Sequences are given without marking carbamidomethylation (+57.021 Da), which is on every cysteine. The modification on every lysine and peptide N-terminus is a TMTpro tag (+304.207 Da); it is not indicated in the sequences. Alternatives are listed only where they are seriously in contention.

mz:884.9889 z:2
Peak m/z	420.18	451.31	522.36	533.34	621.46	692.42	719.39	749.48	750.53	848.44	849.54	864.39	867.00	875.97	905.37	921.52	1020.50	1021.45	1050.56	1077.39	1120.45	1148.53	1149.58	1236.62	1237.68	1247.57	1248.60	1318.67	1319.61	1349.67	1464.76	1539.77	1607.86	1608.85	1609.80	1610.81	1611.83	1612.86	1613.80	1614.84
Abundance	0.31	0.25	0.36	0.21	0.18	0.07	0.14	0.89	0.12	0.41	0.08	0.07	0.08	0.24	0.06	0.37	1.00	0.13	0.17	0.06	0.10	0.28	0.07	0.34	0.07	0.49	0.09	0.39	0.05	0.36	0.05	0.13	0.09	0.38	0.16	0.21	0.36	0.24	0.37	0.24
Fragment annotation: 451.31 is y1 +K | 522.36 is y2 +A | 621.46 is y3 +V | 692.42 is y4 +A | 749.48 is y5 +G | 864.39 is y6 +D | 921.52 is y7 +G | 1050.56 is y8 +E | 1236.62 is y9 +W | 1349.67 is y10 +I | 420.18 is b1 +D | 533.34 is b2 +I | 719.39 is b3 +W | 848.44 is b4 +E | 905.37 is b5 +G | 1020.50 is b6 +D | 1077.39 is b7 +G | 1148.53 is b8 +A | 1247.57 is b9 +V | 1318.67 is b10 +A | 875.97 is prec-H2O++ | 750.53 is y5 isotope | 849.54 is b4 isotope | 1021.45 is b6 isotope | 1149.58 is b8 isotope | 1237.68 is y9 isotope | 1248.60 is b9 isotope | 1319.61 is b10 isotope
Proposed sequence: DIWEGDGAVAK
Probability: 99%
Competing matches: none
Calculated monoisotopic mass: 1767.9652 Da
Mass error: -1.1 ppm
Explained intensity: 75%
Cleavages seen: 10 of 10
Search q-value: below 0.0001
Protein match: Peptidyl-prolyl cis-trans isomerase (KY5_1440c, A0A291Q4K1)
Location: 23-33
Taxon: Streptomyces formicae
Observed mass: 1767.963 Da
Order not shown by the fragments: none

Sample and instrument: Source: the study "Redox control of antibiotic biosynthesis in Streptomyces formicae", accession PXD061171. The sample material stems from Streptomyces formicae. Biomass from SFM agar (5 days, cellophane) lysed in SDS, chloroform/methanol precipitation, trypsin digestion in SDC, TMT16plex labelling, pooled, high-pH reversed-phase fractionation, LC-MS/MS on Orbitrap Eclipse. Sample conditions: material: whole-cell biomass; medium: SFM agar; time: 5 days growth. Digest: trypsin. The spectra come from Orbitrap Eclipse, and fragmentation was by CID. Fragment m/z values are accurate only to about 0.5.